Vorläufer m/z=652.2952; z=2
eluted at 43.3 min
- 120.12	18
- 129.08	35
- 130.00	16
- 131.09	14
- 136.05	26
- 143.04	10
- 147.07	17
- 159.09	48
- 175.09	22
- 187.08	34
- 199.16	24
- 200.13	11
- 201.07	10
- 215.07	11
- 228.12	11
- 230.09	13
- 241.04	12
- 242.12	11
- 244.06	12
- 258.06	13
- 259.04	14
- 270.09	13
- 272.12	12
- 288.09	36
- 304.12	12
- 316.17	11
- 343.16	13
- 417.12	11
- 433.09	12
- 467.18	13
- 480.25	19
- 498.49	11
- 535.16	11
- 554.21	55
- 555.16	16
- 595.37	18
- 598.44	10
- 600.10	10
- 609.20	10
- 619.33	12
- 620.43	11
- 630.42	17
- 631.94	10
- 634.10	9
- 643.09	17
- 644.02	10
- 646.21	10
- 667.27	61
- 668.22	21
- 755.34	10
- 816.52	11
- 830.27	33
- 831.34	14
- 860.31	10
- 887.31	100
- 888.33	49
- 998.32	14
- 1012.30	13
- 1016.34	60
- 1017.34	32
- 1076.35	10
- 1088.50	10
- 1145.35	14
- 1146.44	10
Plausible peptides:
1. TGEEGYLSYER | high
Modifications: none
Chemical formula: C56H82N14O22
Calculated monoisotopic mass: 1302.5728 Da
Backbone bonds with an ion: 9 of 10
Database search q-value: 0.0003
Protein: Alkaline phosphatase (A0A913Y4T2)
Location: 80-90
Neutral mass: 1302.576 Da
What each peak is: Imm-Y 136.05, b2 159.09, y1 175.09, b3-H2O 270.09, b3 288.09, y2 304.12, b4 417.12, y3 467.18, y4 554.21, y4 13C 555.16, a6 609.20, parent-H2O(2+) 643.09, y5 667.27, y5 13C 668.22, y6 830.27, y6 13C 831.34, y7 887.31, y7 13C 888.33, y8 1016.34, y8 13C 1017.34, y9 1145.35, y9 13C 1146.44

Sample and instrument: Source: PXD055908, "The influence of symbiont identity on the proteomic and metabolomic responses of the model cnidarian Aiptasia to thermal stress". Origin (species): Exaiptasia diaphana. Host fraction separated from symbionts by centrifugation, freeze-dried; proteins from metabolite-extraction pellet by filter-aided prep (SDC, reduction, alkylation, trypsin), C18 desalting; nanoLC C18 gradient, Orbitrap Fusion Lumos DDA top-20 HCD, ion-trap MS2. The sample: material: host tissue fraction (symbionts removed). Cleaved with trypsin. Instrument = Orbitrap Fusion Lumos; fragmentation = HCD. Fragment m/z values are accurate only to about 0.5.